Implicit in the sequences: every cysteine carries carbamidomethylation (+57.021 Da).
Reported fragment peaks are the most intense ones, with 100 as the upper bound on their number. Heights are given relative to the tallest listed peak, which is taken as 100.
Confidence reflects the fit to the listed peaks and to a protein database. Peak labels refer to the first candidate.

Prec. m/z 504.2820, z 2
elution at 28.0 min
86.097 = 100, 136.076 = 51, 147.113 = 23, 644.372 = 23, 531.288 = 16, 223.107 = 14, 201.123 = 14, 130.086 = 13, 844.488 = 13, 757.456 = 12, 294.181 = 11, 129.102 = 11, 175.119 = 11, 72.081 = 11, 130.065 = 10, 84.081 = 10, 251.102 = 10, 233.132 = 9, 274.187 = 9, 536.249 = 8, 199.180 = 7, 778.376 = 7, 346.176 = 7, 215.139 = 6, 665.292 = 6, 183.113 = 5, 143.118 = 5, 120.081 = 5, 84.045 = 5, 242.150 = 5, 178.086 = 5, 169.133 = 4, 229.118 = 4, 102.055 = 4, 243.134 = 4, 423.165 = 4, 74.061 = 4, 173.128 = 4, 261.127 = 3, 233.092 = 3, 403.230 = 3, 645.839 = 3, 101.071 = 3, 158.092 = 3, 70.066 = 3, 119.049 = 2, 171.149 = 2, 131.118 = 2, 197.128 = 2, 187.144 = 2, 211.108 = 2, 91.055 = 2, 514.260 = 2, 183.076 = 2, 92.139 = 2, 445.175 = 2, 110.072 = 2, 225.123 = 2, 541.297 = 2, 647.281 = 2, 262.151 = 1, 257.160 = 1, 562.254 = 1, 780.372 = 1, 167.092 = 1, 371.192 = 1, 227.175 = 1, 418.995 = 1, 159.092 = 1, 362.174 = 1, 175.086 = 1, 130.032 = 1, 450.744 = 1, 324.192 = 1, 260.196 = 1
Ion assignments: 72.081 -> immonium V; 84.045 -> immonium E-18; 86.097 -> immonium L/I; 101.071 -> immonium Q; 102.055 -> immonium E; 136.076 -> immonium Y; 158.092 -> y1-17; 173.128 -> internal-SI-28; 175.119 -> y1; 183.113 -> internal-SI-18; 199.180 -> internal-II-28; 201.123 -> internal-SI; 211.108 -> internal-EV-18; 223.107 -> a2; 227.175 -> internal-II; 229.118 -> internal-EV; 233.092 -> b2-18; 242.150 -> internal-IQ; 251.102 -> b2; 257.160 -> y2-17; 274.187 -> y2; 346.176 -> b3-18; 371.192 -> internal-IQE; 403.230 -> y3; 514.260 -> y4-17; 531.288 -> y4; 644.372 -> y5; 757.456 -> y6; 844.488 -> y7
Candidate sequences:
#1 YSIIQEVR: 99%
Elemental formula: C45H74N12O14
Monoisotopic mass: 1006.5447 Da
Share of listed intensity explained: 64%
Bonds covered: 7 of 7
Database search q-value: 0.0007
Protein's organism: Acetivibrio thermocellus
Neutral mass: 1006.549 Da

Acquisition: Recorded for this sample: organism: SEM1b microbial consortium (Ruminiclostridium thermocellum, Coprothermobacter proteolyticus, Methanothermobacter thermautotrophicus and others); material: cells from culture; medium: spruce cellulose medium; time: 23 h. Protease: trypsin. Measured on Q Exactive (HCD).